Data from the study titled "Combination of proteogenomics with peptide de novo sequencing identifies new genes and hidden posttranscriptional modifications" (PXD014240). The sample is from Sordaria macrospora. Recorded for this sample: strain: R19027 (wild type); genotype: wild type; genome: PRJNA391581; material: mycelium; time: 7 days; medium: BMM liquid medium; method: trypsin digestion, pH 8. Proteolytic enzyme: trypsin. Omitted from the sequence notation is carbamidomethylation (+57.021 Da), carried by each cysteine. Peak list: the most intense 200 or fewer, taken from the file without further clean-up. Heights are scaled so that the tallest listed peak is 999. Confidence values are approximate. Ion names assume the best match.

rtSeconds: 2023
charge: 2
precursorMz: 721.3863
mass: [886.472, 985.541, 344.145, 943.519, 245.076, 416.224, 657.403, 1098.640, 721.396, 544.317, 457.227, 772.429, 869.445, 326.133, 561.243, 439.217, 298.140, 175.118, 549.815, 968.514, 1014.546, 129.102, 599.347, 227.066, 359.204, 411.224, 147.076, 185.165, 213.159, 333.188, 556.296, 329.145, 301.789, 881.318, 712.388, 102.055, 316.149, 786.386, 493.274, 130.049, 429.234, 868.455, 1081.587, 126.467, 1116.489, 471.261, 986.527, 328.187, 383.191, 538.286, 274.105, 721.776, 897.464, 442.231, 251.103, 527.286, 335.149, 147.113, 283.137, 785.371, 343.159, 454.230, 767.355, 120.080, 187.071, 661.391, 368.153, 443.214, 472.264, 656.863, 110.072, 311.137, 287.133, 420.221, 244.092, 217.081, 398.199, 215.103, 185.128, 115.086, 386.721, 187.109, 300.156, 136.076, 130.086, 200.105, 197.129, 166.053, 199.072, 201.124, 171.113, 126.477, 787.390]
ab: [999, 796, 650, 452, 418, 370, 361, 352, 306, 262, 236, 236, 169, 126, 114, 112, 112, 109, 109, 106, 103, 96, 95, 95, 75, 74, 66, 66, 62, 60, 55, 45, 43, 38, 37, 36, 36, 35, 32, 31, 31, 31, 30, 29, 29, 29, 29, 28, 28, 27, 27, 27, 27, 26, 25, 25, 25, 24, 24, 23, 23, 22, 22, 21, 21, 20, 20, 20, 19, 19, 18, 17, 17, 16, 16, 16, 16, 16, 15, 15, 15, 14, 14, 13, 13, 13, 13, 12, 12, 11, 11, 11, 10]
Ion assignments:
- y8, 886.47
- y9, 985.54
- b3, 344.15
- b2, 245.08
- y4, 416.22
- y6, 657.40
- y5, 544.32
- b4, 457.23
- y7, 772.43
- y8-NH3, 869.45
- b3-H2O, 326.13
- b4-H2O, 439.22
- y1, 175.12
- y10^2, 549.82
- y9-NH3, 968.51
- y11^2, 599.35
- b2-H2O, 227.07
- y3, 359.20
- int. VL-CO, 185.17
- int. VL, 213.16
- b5, 556.30
- int. VND, 329.15
- a1, 102.06
- a3, 316.15
- y9^2, 493.27
- a4, 429.23
- y8-H2O, 868.46
- int. DVL, 328.19
- b5-H2O, 538.29
- int. LVND, 442.23
- b7, 785.37
- int. NDI, 343.16
- b7-H2O, 767.36
- y12^2, 656.86
- a2, 217.08
- int. DV, 215.10
- y7^2, 386.72
- int. DV-CO, 187.11
Top candidate: EDVLVNDIKGPSR
Chance of being right: 99%
Also possible: none found
Mods: none
Elemental formula: C61H104N18O22
Calculated mass: 1440.7573 Da
Error: +0.5 ppm
Protein match: 5-hydroxyisourate hydrolase (SMACR_04493, A0A8S9A055)
Measured neutral mass: 1440.758 Da
Order not shown by the fragments: P11-S12